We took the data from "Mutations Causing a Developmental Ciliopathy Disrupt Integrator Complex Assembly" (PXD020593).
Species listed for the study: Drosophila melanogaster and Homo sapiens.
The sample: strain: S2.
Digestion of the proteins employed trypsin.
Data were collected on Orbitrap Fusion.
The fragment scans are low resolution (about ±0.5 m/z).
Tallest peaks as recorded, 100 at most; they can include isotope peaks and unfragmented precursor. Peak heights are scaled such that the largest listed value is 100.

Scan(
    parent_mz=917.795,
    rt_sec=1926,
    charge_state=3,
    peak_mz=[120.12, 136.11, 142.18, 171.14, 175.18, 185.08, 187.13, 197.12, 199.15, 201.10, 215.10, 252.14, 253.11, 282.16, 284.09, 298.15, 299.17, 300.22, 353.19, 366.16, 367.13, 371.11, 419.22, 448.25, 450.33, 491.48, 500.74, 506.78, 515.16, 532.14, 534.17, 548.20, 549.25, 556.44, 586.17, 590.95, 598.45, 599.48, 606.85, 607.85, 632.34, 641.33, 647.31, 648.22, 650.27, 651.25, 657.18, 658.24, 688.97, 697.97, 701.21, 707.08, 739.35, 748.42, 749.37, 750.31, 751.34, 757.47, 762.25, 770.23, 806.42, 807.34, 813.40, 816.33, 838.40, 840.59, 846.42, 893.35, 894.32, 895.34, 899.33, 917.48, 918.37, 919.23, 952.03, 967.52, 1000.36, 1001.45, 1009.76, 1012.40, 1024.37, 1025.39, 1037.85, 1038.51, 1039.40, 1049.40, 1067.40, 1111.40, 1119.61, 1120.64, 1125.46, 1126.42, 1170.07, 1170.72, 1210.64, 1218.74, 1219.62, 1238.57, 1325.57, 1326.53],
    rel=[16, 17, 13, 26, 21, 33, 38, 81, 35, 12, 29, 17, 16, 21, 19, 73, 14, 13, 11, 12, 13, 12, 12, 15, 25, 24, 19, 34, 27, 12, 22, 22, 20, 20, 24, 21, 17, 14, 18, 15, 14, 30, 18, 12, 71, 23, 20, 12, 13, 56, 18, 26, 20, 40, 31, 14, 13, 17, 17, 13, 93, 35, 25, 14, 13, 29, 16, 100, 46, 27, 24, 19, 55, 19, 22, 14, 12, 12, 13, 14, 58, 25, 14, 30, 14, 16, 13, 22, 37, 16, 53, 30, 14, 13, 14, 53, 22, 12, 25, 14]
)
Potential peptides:
#1 LTTPTYGDLN(+0.98)HLVSLTMSGVTTC(+57.02)LR | 0.80
#2 other | 0.20
Neutral mass: 2750.363 Da
Matched peaks:
136.11: immonium Y
175.18: y1
187.13: a2
197.12: b2-H2O
215.10: b2
298.15: b3-H2O
448.25: y3
549.25: y4
650.27: y5
651.25: y5 M+1
748.42: b14-H2O 2+
749.37: y6
750.31: y6 M+1
757.47: b14 2+
806.42: y7
807.34: y7 M+1
838.40: y15 2+
893.35: y8
894.32: y8 M+1
952.03: y17 2+
1009.76: y18 2+
1024.37: y9
1025.39: y9 M+1
1038.51: y19 2+
1119.61: y20 2+
1125.46: y10
1126.42: y10 M+1
1170.07: y21 2+
1218.74: y22 2+
1238.57: y11
1325.57: y12
1326.53: y12 M+1